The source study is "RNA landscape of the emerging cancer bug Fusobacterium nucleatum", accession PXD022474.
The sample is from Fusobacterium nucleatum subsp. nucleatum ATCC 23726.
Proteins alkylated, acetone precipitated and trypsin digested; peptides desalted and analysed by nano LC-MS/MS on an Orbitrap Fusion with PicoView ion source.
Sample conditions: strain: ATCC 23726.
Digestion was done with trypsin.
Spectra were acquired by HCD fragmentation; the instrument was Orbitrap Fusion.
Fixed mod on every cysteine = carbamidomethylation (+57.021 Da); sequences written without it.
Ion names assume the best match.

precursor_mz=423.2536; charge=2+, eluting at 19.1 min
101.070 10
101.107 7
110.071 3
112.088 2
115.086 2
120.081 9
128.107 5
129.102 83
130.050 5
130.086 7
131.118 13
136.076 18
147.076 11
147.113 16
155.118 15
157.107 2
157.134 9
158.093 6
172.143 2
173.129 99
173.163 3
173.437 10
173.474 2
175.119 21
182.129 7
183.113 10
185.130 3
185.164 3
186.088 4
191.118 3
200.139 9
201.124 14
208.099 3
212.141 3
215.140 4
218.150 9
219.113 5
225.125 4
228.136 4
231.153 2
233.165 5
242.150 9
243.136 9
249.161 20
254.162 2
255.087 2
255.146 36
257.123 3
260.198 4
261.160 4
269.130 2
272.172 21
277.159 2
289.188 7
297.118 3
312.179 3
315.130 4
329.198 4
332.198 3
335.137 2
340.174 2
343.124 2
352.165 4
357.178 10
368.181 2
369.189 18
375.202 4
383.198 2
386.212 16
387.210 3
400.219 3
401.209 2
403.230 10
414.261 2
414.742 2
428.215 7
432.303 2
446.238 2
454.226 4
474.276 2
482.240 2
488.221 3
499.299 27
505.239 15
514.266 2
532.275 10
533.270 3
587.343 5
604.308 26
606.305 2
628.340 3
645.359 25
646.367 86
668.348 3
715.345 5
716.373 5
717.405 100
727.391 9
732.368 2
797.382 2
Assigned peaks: y1 +R = 175.119, y2 +P = 272.172, y3 +N = 386.212, y4 +I = 499.299, y5 +F = 646.367, y6 +A = 717.405, b2 +KA = 200.139, y1-H2O = 157.107, y1-NH3 = 158.093, y2-H2O = 254.162, y2-NH3 = 255.146, y3-NH3 = 369.189, b2-H2O = 182.129, b2-NH3 = 183.113, b3-H2O = 329.198, a1 = 101.107, a2 = 172.143, precursor-NH3 2+ = 414.742, int(AFI) = 332.198, int(FIN) = 375.202, int(AFIN) = 446.238, R-NH3 immonium = 112.088, F immonium = 120.081
Match: KAFINPR
Confidence: confident
Alternative assignments: none close
Modifications: none | Formula: C39H64N12O9 | Theoretical neutral mass: 844.4919 Da | Precursor mass error: +0.9 ppm | Intensity explained: 39% | Bond coverage: 6 of 6 | Protein match: Ribosome biogenesis GTPase YqeH (yqeH, D5RCM8) | Residues: 359-365 | Organism: Fusobacterium nucleatum | Measured neutral mass: 844.493 Da | Stretches of unproven order: none